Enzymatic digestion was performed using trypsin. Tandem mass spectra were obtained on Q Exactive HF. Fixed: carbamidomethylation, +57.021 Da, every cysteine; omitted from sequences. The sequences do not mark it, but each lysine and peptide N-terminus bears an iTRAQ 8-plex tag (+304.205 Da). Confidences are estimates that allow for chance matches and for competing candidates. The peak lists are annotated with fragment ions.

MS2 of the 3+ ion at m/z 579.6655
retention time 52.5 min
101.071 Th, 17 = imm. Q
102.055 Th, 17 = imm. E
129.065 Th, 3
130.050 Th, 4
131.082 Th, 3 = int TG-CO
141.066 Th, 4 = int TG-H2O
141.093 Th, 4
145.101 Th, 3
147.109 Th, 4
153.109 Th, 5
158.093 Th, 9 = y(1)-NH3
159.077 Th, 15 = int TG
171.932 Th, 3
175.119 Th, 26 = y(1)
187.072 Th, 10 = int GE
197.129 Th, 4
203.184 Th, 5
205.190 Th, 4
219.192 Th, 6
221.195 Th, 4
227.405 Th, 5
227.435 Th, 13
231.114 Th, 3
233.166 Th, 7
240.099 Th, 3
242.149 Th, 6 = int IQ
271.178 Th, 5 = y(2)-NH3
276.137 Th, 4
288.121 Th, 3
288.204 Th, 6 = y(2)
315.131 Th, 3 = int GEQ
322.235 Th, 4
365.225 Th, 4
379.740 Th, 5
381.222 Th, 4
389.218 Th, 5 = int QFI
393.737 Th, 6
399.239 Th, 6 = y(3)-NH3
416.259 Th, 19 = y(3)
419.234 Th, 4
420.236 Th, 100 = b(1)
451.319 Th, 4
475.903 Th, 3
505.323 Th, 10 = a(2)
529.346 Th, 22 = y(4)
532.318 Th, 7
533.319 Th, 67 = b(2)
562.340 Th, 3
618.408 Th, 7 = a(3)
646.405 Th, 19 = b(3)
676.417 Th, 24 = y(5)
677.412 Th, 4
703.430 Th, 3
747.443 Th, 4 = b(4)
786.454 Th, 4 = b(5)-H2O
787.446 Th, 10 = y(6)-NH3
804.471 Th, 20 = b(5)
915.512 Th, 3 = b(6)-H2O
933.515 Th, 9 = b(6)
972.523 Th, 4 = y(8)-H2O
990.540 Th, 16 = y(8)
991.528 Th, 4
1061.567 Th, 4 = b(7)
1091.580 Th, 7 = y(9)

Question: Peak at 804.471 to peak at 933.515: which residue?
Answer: That is a gap of 129.044, so it matches glutamate (E) (residue mass 129.043).

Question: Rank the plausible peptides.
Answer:
1. DLLTGEQFIQLR - almost certain, 99%

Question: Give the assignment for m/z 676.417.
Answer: m/z 676.417 corresponds to y(5), i.e. the last 5 residues (FIQLR), charge 1+.

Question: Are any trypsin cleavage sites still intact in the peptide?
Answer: Zero missed sites.

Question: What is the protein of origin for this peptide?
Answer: Pre-mRNA-processing factor 39 (PRPF39, A0A452E2I4), residues 256 to 267.